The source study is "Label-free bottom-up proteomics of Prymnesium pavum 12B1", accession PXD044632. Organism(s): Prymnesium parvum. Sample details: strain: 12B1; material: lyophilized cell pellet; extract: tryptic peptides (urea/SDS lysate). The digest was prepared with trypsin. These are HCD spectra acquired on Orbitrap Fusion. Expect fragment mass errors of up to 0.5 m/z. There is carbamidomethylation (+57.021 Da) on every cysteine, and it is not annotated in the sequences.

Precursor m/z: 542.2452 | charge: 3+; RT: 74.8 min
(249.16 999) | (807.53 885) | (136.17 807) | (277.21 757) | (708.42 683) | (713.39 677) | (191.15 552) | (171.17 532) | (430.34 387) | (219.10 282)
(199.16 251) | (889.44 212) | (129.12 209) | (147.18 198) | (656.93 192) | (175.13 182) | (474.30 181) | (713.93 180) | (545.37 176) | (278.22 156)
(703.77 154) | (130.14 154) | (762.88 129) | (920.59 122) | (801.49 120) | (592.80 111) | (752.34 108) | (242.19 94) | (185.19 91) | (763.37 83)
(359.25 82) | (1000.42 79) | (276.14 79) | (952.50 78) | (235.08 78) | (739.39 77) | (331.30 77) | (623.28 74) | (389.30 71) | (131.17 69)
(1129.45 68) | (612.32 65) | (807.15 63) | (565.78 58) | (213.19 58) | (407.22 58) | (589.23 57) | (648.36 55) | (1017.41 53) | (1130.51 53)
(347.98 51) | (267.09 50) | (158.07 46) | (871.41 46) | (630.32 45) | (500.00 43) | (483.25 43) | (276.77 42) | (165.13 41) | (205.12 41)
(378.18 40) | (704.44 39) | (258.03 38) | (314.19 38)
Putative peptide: FAFEIQHETDEMK (confidence 0.99)
Modifications: none
Share of listed intensity explained: 20%
Backbone bonds with an ion: 10 of 12
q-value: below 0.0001
Precursor neutral mass: 1623.714 Da
Stretches of unproven order: T9-D10, E11-M12
Peaks accounted for: 129.12 is y1-H2O; 147.18 is y1; 191.15 is a2; 219.10 is b2; 389.30 is y3-H2O; 407.22 is y3; 565.78 is y9++; 623.28 is y5; 630.32 is y10++; 703.77 is y11++; 739.39 is y12++; 752.34 is y6; 871.41 is y7-H2O; 889.44 is y7; 1000.42 is y8-NH3; 1017.41 is y8